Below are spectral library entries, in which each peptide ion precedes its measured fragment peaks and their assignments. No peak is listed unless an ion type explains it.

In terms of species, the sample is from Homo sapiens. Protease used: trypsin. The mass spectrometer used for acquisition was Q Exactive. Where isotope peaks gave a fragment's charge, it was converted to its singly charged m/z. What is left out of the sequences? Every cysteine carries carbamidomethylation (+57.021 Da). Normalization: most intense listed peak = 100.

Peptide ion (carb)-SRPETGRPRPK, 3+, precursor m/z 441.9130
102.055/2 (immonium E)
112.087/4 (immonium R-NH3)
129.102/5 (y1-H2O)
130.086/1 (y1-NH3)
131.045/2 (b1)
147.113/2 (y1)
244.165/2 (y2)
287.146/5 (b2)
346.533/2 (y9 3+)
414.209/4 (b7 2+)
470.772/1 (y8 2+)
480.293/3 (y4-NH3)
497.320/10 (y4)
513.241/7 (b4)
794.460/4 (y7-NH3)
811.490/9 (y7)
1020.557/8 (y9-NH3)
1037.582/23 (y9)
1063.531/3 (b9-NH3)
1323.723/100 (parent)
Certainty: 0.85